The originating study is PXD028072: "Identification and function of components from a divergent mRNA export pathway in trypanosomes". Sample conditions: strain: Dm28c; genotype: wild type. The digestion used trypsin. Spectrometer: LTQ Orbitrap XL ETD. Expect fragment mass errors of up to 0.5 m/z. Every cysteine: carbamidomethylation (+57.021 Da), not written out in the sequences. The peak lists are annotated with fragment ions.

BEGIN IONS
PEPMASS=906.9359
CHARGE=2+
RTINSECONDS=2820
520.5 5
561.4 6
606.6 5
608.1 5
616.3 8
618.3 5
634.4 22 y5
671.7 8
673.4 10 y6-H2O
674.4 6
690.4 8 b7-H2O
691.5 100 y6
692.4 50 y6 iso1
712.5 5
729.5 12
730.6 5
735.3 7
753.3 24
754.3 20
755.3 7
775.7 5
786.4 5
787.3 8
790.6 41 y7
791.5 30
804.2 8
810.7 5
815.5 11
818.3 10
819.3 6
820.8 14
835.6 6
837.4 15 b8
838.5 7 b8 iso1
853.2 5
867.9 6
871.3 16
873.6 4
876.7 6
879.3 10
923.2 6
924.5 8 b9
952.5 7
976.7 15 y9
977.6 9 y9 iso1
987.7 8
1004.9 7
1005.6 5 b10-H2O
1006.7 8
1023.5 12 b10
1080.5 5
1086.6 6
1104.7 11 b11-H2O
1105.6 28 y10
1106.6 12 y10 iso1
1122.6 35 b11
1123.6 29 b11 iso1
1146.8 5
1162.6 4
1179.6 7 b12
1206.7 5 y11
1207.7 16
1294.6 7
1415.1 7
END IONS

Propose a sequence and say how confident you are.
1. AVADYSTESVVGPNEFK - 0.99